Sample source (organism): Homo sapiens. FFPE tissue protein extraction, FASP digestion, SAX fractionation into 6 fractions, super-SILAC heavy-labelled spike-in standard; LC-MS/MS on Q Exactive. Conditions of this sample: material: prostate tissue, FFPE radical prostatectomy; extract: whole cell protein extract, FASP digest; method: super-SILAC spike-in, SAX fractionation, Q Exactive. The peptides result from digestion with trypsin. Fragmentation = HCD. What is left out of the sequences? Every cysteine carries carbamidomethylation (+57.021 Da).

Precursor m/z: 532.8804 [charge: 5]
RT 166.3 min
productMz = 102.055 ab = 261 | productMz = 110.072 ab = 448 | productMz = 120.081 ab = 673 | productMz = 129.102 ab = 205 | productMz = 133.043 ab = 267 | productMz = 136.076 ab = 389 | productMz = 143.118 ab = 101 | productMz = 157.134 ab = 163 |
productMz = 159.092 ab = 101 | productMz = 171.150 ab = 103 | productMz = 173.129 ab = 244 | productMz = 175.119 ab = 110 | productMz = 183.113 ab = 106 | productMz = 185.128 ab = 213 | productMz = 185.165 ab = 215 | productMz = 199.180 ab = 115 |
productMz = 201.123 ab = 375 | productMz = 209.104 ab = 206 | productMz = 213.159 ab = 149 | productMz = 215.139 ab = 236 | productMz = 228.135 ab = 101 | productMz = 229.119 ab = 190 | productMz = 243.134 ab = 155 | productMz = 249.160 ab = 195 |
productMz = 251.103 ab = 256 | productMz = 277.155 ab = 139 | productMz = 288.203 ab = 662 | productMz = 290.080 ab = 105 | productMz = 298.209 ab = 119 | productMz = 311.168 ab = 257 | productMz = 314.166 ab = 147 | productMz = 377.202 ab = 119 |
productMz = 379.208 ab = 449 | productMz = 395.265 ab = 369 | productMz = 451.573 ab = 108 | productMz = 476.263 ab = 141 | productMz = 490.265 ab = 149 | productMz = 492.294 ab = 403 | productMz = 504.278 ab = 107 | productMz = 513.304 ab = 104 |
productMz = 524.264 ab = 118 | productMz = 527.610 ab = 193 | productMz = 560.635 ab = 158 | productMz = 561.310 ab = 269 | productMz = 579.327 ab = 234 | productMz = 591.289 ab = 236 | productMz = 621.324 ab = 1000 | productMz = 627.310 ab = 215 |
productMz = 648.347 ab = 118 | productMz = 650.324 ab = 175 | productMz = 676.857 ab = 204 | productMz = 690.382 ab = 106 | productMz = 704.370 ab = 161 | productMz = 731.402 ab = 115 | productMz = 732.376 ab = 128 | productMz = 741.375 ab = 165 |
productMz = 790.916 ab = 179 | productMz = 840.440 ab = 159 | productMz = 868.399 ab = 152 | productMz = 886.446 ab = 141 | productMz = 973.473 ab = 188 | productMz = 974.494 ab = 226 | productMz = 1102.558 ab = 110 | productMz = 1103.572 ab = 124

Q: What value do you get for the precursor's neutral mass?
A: 2659.366 Da; that is (m/z − 1.00728) times 5.

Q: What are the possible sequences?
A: HAIGLSCELVVEHIQSFLHSDIR [very high]

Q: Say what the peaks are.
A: {"imm(F)": 120.081, "y2": 288.203, "b4": 379.208, "imm(H)": 110.072, "b5": 492.294, "internal LS": 201.123, "b6-18": 561.310, "imm(C(cam))": 133.043, "imm(E)": 102.055, "internal LS-28": 173.129, "internal EL-28": 215.139, "b6": 579.327, "y8": 974.494, "internal LV-28": 185.165, "y5": 627.310, "internal AI": 185.128, "b2": 209.104, "y11^2": 676.857, "y13^3": 527.610, "internal VE": 229.119, "y13^2": 790.916, "y12^2": 741.375, "internal AI-28": 157.134, "y14^2": 840.440, "y14^3": 560.635, "internal EL": 243.134, "b8": 868.399, "internal LV": 213.159, "y4": 490.265, "y5^2": 314.166, "y12-18^2": 732.376, "y1": 175.119, "y9": 1102.558, "y11^3": 451.573, "internal LS-18": 183.113, "internal CE": 290.080}

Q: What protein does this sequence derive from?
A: Brefeldin A-inhibited guanine nucleotide-exchange protein 3 (ARFGEF3, Q5TH69), residues 1531 to 1553.